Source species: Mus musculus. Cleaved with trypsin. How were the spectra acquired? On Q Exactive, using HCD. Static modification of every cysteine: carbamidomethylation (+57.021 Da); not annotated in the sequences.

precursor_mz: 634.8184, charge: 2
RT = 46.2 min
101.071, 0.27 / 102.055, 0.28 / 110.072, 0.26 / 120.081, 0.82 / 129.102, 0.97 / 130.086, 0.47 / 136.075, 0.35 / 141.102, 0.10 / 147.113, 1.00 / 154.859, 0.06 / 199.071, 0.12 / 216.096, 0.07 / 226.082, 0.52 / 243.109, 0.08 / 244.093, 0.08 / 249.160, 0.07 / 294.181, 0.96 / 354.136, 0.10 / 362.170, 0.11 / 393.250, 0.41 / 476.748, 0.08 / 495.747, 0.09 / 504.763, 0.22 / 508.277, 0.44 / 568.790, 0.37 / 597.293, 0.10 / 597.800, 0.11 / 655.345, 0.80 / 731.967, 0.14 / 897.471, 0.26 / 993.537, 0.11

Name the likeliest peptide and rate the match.
ENQK[GG]FDVFK
Match probability: 99%

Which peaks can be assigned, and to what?
147.113	y1
129.102	y1-H2O
294.181	y2
120.081	immonium F
655.345	y5
226.082	b2-H2O
130.086	y1-NH3
508.277	y4
393.250	y3
102.055	a1
101.071	immonium Q
504.763	y7-NH3^2
362.170	int(FDV)
244.093	b2
243.109	int(NQ)
216.096	a2

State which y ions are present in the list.
y1, y2, y3, y4 and y5.